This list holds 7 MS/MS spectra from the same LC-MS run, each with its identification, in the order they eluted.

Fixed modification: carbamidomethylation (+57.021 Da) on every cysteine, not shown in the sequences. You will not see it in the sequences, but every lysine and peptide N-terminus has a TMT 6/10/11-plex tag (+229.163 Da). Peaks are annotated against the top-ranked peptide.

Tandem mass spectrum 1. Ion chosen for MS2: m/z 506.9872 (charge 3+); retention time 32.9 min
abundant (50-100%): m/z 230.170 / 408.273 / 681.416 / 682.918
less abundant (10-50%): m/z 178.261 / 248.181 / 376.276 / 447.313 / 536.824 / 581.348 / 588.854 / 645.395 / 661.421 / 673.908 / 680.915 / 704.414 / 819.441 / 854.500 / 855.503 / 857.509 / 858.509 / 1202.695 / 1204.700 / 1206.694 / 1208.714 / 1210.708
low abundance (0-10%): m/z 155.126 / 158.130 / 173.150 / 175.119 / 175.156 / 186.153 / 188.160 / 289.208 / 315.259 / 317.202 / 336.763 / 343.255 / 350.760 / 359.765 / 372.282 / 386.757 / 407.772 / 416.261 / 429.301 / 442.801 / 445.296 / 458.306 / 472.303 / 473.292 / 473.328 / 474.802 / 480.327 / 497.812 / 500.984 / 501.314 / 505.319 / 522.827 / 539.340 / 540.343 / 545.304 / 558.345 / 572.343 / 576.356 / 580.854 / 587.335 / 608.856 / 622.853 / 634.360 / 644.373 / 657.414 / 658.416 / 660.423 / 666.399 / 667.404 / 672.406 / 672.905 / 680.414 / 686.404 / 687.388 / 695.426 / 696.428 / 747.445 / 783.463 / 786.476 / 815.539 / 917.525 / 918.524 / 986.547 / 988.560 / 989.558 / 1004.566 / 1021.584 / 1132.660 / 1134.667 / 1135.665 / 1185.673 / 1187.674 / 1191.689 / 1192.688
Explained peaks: 376.28 y1 +K | 447.31 y2 +A | 576.36 y3 +E | 704.41 y4 +Q | 819.44 y5 +D | 588.85 y6^2+ +K | 343.26 b1 +L | 350.76 b2^2+ +K | 815.54 b3 +D | 408.27 b3^2+ | 472.30 b4^2+ +Q | 536.82 b5^2+ +E | 572.34 b6^2+ +A | 429.30 y2-18 | 558.35 y3-18 | 686.40 y4-18 | 687.39 y4-17 | 315.26 a1 | 500.98 prec-18^3+ | 501.31 prec-17^3+ | 230.17 whole tag
Likeliest peptide: LKDQEAK
Estimated confidence: 99%
Other candidates: none in contention

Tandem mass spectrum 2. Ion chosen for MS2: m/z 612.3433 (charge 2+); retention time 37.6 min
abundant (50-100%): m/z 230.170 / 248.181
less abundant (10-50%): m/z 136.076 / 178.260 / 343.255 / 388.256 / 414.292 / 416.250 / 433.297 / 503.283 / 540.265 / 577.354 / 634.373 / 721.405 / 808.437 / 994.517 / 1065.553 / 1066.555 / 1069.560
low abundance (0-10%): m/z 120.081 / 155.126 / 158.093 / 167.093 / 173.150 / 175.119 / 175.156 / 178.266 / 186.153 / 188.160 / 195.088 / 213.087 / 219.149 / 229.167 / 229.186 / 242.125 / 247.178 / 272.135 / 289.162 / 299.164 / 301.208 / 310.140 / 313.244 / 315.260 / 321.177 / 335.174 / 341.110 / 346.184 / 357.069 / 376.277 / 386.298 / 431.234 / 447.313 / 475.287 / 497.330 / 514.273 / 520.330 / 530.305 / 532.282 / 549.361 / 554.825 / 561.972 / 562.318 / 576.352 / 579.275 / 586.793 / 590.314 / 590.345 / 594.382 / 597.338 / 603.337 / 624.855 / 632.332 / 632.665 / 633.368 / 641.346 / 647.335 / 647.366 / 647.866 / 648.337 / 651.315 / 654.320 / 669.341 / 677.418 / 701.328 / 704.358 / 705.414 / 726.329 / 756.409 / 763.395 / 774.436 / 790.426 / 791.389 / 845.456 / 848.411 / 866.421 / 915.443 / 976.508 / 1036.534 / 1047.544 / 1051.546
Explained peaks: 376.28 y1 +K | 433.30 y2 +G | 520.33 y3 +S | 577.35 y4 +G | 634.37 y5 +G | 721.41 y6 +S | 808.44 y7 +S | 416.25 b1 +W | 503.28 b2 +S | 590.31 b3 +S | 647.34 b4 +G | 704.36 b5 +G | 791.39 b6 +S | 848.41 b7 +G | 790.43 y7-18 | 388.26 a1 | 475.29 a2 | 562.32 a3 | 763.40 a6 | 603.34 prec-18^2+ | 230.17 whole tag
Likeliest peptide: WSSGGSGK
Estimated confidence: 99%
Other candidates: none in contention

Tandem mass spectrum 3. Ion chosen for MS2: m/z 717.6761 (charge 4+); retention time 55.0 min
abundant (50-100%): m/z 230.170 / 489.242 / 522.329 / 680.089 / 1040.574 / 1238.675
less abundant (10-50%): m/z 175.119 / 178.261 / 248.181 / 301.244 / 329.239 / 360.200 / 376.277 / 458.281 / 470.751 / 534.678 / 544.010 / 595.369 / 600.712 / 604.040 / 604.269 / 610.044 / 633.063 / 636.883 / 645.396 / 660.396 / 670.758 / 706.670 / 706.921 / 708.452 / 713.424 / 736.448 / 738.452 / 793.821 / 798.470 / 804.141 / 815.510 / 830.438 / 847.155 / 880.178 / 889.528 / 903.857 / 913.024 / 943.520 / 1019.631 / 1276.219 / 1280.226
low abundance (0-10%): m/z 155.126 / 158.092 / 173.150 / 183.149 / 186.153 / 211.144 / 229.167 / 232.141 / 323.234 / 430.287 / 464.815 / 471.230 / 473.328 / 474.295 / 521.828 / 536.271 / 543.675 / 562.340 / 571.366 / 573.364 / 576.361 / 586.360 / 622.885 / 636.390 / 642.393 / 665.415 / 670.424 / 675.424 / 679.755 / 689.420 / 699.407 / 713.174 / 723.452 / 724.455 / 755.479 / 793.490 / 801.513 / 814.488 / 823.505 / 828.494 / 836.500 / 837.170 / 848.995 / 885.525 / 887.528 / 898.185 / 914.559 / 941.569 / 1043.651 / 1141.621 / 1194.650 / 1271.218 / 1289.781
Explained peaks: 175.12 y1 +R | 232.14 y2 +G | 360.20 y3 +Q | 489.24 y4 +E | 604.27 y5 +D | 830.44 y7 +IL | 943.52 y8 +L | 1040.57 y9 +P | 1141.62 y10 +T | 1238.68 y11 +P | 798.47 y12^2+ +K | 849.00 y13^2+ +T | 913.02 y14^2+ +Q | 804.14 y17^3+ +LKD | 847.16 y18^3+ +E | 329.24 b1 +V | 458.28 b2 +E | 571.37 b3 +L | 464.82 b4^2+ +K | 1043.65 b5 +D | 522.33 b5^2+ | 586.36 b6^2+ +Q | 636.88 b7^2+ +T | 815.51 b8^2+ +K | 544.01 b8^3+ | 576.36 b9^3+ +P | 914.56 b10^2+ +T | 610.04 b10^3+ | 642.39 b11^3+ +P | 1019.63 b12^2+ +L | 680.09 b12^3+ | 755.48 b14^3+ +IL | 793.82 b15^3+ +D | 158.09 y1-17 | 471.23 y4-18 | 301.24 a1 | 430.29 a2 | 713.17 prec-18^4+ | 713.42 prec-17^4+ | 183.15 internal PL-28 | 211.14 internal PL | 230.17 whole tag
Likeliest peptide: VELKDQTKPTPLILDEQGR
Estimated confidence: 99%
Other candidates: none in contention

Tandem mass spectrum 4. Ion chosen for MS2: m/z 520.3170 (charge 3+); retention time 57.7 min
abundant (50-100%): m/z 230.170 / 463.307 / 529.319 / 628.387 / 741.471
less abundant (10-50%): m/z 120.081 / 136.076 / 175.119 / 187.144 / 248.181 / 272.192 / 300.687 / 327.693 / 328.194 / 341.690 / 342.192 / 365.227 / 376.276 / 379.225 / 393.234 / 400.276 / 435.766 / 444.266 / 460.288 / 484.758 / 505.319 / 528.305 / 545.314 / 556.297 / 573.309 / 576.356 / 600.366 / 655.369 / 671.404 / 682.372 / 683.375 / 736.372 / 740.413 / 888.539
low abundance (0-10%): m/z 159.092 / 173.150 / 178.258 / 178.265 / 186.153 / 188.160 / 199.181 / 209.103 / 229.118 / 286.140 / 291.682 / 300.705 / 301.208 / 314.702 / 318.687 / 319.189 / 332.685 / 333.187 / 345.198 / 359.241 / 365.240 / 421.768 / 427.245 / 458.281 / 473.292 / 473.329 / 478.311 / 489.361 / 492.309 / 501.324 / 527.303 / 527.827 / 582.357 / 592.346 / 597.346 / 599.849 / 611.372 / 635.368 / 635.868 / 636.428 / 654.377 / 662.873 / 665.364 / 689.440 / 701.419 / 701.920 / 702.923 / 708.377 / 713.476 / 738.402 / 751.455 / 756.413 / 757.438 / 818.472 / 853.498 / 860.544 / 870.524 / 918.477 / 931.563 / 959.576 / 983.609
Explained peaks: 376.28 y1 +K | 463.31 y2 +S | 600.37 y3 +H | 300.69 y3^2+ | 671.40 y4 +A | 818.47 y5 +F | 931.56 y6 +L | 301.21 b1 +A | 400.28 b2 +V | 529.32 b3 +E | 628.39 b4 +V | 741.47 b5 +L | 888.54 b6 +F | 959.58 b7 +A | 582.36 y3-18 | 291.68 y3-18^2+ | 654.38 y4-17 | 327.69 y4-17^2+ | 870.52 b6-18 | 501.32 a3 | 713.48 a5 | 860.54 a6 | 120.08 Imm-F | 230.17 whole tag
Likeliest peptide: AVEVLFAHSK
Estimated confidence: 99%
Other candidates: none in contention

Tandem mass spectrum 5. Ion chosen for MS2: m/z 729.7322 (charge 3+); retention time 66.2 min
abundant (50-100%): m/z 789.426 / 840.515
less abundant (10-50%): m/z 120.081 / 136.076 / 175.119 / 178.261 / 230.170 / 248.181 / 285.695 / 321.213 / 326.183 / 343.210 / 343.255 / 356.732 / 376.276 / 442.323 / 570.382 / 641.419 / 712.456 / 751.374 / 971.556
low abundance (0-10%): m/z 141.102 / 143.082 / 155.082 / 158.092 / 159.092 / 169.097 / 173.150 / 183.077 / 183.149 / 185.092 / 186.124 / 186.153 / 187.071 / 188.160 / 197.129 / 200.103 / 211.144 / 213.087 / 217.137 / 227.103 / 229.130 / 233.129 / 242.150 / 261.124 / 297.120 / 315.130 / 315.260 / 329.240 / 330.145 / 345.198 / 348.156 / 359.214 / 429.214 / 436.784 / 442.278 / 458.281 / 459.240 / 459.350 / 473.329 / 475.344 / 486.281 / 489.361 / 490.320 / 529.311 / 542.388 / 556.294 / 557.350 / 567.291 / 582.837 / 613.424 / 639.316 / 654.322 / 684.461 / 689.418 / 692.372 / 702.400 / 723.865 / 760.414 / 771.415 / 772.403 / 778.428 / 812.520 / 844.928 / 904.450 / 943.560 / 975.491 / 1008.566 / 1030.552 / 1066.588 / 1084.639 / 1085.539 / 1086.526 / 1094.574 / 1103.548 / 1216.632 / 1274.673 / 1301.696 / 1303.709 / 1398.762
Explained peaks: 175.12 y1 +R | 343.21 y3 +PA | 442.28 y4 +V | 529.31 y5 +S | 692.37 y6 +Y | 789.43 y7 +P | 904.45 y8 +D | 975.49 y9 +A | 1103.55 y10 +Q | 1216.63 y11 +L | 343.26 b1 +L | 442.32 b2 +V | 570.38 b3 +Q | 641.42 b4 +A | 712.46 b5 +A | 840.52 b6 +Q | 971.56 b7 +M | 1084.64 b8 +L | 1398.76 b11 +QAD | 158.09 y1-17 | 229.13 y2-17 | 326.18 y3-17 | 771.42 y7-18 | 772.40 y7-17 | 1085.54 y10-18 | 1086.53 y10-17 | 315.26 a1 | 542.39 a3 | 613.42 a4 | 684.46 a5 | 812.52 a6 | 943.56 a7 | 141.10 internal PA-28 | 143.08 internal AA | 169.10 internal PA | 185.09 internal DP-28 | 187.07 internal AD | 197.13 internal VP | 200.10 internal QA | 213.09 internal DP | 233.13 internal PY-28 | 242.15 internal LQ | 261.12 internal PY | 315.13 internal QAD | 330.15 internal PYS-18 | 348.16 internal PYS | 136.08 Imm-Y | 230.17 whole tag
Likeliest peptide: LVQAAQMLQADPYSVPAR
Estimated confidence: 99%
Other candidates: none in contention

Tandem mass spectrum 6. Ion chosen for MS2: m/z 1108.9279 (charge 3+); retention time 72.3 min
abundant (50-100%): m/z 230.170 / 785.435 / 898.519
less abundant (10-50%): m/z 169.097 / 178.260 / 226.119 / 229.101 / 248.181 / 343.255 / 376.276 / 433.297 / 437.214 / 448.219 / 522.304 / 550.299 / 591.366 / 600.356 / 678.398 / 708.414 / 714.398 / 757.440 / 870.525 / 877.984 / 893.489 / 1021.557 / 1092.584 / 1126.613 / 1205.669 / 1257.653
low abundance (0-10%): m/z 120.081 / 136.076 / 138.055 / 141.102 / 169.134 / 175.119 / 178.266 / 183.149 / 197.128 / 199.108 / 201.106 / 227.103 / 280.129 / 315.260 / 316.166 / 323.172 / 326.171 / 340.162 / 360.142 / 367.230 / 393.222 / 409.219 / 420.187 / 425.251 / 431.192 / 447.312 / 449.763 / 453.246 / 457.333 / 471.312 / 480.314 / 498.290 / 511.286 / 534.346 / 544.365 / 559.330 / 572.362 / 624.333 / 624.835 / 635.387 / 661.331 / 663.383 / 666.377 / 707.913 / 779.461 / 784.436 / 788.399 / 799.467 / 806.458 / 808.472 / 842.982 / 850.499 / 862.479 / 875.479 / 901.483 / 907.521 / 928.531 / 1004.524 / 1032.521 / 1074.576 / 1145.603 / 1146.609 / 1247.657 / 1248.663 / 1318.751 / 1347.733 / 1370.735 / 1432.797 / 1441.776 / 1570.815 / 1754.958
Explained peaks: 376.28 y1 +K | 433.30 y2 +G | 534.35 y3 +T | 591.37 y4 +G | 678.40 y5 +S | 806.46 y6 +Q | 893.49 y7 +S | 1021.56 y8 +Q | 1092.58 y9 +A | 1205.67 y10 +I | 1318.75 y11 +L | 1432.80 y12 +N | 1754.96 y15 +PPQ | 877.98 y15^2+ | 343.26 b1 +I | 471.31 b2 +Q | 600.36 b3 +E | 714.40 b4 +N | 785.44 b5 +A | 898.52 b6 +L | 1126.61 b8 +PM | 1257.65 b9 +M | 1370.74 b10 +L | 1441.78 b11 +A | 1570.82 b12 +E | 875.48 y7-18 | 1004.52 y8-17 | 1074.58 y9-18 | 315.26 a1 | 572.36 a3 | 757.44 a5 | 870.53 a6 | 199.11 internal EP-28 | 201.11 internal PM-28 | 226.12 internal PQ | 227.10 internal EP | 229.10 internal PM | 316.17 internal MLA | 323.17 internal PPQ | 340.16 internal PQN | 360.14 internal PMM | 437.21 internal PPQN | 453.25 internal PQNL | 550.30 internal PPQNL | 663.38 internal PPQNLI | 230.17 whole tag
Likeliest peptide: IQENALPMMLAEPPQNLIAQSQSGTGK
Estimated confidence: 99%
Other candidates: none in contention

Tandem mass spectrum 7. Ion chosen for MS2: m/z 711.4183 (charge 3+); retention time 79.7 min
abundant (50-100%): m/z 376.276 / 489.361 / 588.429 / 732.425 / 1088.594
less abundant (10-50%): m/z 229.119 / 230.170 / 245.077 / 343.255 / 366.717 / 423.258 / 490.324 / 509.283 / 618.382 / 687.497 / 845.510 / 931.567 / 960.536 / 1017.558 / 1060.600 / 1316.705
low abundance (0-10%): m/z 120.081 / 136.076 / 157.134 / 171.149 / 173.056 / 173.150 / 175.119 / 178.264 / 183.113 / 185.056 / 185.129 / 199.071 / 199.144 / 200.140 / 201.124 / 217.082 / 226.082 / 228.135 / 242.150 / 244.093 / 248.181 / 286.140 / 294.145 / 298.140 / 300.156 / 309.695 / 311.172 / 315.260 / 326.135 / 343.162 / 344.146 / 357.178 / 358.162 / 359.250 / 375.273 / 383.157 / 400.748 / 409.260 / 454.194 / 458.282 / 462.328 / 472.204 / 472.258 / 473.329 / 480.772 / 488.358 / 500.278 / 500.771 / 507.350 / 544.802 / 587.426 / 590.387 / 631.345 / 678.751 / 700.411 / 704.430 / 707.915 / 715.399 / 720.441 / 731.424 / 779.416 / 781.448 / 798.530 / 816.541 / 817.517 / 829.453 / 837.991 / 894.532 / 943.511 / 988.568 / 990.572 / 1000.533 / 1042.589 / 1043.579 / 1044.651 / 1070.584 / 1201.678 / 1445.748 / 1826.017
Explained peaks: 376.28 y1 +K | 489.36 y2 +L | 588.43 y3 +V | 687.50 y4 +V | 816.54 y5 +E | 931.57 y6 +D | 1044.65 y7 +L | 343.26 b1 +I | 490.32 b2 +F | 618.38 b3 +Q | 732.43 b4 +N | 845.51 b5 +L | 960.54 b6 +D | 1017.56 b7 +G | 1088.59 b8 +A | 1201.68 b9 +L | 1316.71 b10 +D | 1445.75 b11 +E | 359.25 y1-17 | 798.53 y5-18 | 715.40 b4-17 | 943.51 b6-17 | 1000.53 b7-17 | 1070.58 b8-18 | 315.26 a1 | 462.33 a2 | 590.39 a3 | 704.43 a4 | 817.52 a5 | 1060.60 a8 | 157.13 internal AL-28 | 171.15 internal VV-28 | 173.06 internal DG | 185.13 internal AL | 199.14 internal VV | 200.14 internal NL-28 | 201.12 internal LD-28 | 217.08 internal DE-28 | 228.14 internal NL | 229.12 internal LD | 242.15 internal GAL | 244.09 internal DGA | 245.08 internal DE | 286.14 internal LDG | 300.16 internal ALD | 326.14 internal DEV-18 | 343.16 internal NLD | 344.15 internal DEV | 357.18 internal LDGA | 358.16 internal LDE | 120.08 Imm-F | 230.17 whole tag
Likeliest peptide: IFQNLDGALDEVVLK
Estimated confidence: 99%
Other candidates: none in contention

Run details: The sample under study is from Cricetulus griseus. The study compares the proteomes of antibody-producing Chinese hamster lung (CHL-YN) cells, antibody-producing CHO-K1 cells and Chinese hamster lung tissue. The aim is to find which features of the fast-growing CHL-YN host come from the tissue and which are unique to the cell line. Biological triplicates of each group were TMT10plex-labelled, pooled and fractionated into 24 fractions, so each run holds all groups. The protease used was trypsin. Instrument used: Orbitrap Fusion Lumos. Fragmentation used: HCD.